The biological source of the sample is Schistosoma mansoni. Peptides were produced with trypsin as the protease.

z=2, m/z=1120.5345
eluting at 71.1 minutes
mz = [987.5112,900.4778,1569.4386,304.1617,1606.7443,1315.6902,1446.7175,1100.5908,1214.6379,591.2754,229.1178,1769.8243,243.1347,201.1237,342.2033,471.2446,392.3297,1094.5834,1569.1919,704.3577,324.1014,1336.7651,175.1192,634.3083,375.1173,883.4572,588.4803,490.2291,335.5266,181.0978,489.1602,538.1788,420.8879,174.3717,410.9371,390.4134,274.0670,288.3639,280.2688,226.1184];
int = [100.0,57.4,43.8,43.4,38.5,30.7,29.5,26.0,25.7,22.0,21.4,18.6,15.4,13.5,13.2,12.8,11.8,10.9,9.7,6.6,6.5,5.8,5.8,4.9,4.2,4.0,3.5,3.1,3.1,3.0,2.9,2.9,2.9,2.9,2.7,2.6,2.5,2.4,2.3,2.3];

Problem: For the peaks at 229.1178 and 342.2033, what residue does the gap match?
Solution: The residue mass of leucine or isoleucine (L/I) is 113.0841, which matches the gap of 113.0855.

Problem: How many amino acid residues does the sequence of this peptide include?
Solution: It has 19 residues.

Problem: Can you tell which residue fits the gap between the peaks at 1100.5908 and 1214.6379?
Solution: The observed gap, 114.0471, agrees with the residue mass of asparagine (N), 114.0429.

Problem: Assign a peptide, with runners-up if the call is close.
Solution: DILEYC(cam)MTNISPVITADER (0.99)

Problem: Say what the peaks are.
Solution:
ion	m/z
y1	175.1192
y2	304.1617
y4	490.2291
y5	591.2754
y6	704.3577
y8	900.4778
y9	987.5112
y10	1100.5908
y11	1214.6379
y12	1315.6902
y13	1446.7175
y14	1606.7443
y15	1769.8243
b2	229.1178
b3	342.2033
b4	471.2446
b5	634.3083
y8-NH3	883.4572
a2	201.1237
internal-LE	243.1347
internal-YC(cam)	324.1014

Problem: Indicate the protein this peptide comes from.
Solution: ANK_REP_REGION domain-containing protein (A0A5K4F8D2), residues 1580 to 1598; number of other genes with the same peptide: 1.

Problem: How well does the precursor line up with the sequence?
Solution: Against the calculated m/z of 1120.5323, the error is +2.0 ppm.